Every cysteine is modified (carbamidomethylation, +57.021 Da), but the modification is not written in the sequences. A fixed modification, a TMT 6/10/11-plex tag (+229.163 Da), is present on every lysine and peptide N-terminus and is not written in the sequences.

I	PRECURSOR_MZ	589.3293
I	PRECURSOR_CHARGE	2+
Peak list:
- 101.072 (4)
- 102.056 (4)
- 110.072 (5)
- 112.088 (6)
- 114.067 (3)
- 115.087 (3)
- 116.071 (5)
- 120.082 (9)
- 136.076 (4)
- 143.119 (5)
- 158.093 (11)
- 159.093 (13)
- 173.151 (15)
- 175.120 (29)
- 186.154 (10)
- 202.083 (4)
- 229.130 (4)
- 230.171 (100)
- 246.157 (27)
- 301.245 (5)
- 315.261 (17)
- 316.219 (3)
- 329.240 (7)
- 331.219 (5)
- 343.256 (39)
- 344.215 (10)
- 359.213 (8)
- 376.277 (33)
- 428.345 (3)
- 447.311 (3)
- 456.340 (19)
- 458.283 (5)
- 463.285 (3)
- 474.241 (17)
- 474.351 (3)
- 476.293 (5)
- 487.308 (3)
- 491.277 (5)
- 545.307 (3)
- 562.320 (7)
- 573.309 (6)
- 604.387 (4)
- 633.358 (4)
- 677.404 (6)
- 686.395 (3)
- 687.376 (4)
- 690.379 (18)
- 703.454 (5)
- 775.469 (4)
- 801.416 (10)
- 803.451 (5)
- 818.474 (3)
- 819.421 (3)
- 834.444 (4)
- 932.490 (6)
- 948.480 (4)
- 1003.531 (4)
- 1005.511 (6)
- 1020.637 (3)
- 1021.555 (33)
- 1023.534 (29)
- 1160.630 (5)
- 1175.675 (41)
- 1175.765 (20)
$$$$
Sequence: NFAAGIEAR
Confidence: 99%
Other possibilities: none close
PTMs: only the fixed ones
Precursor error: -1.2 ppm
Share of listed intensity explained: 39%
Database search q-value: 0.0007
Source protein: 3-Hydroxyisobutyrate dehydrogenase (H16_A3004, Q0K7E1)
Measured neutral mass: 1176.644 Da
Order not fixed by the main ion series: none
Annotation:
  102.06 immonium E
  112.09 immonium R-NH3
  120.08 immonium F
  158.09 y1-NH3
  175.12 y1
  229.13 y2-NH3
  230.17 whole tag
  246.16 y2
  316.22 a1
  344.22 b1
  463.29 a2
  491.28 b2
  545.31 y5
  562.32 b3
  633.36 b4
  687.38 y7
  690.38 b5
  775.47 a6
  803.45 b6
  834.44 y8
  932.49 b7
  1003.53 b8

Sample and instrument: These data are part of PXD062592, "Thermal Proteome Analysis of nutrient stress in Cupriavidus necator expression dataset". Derived from Cupriavidus necator H16. Conditions of this sample: strain: H16; material: cells. The enzyme used for digestion was trypsin. MS used: Q Exactive. Fragment peaks have been charge-reduced to 1+ wherever their charge could be determined.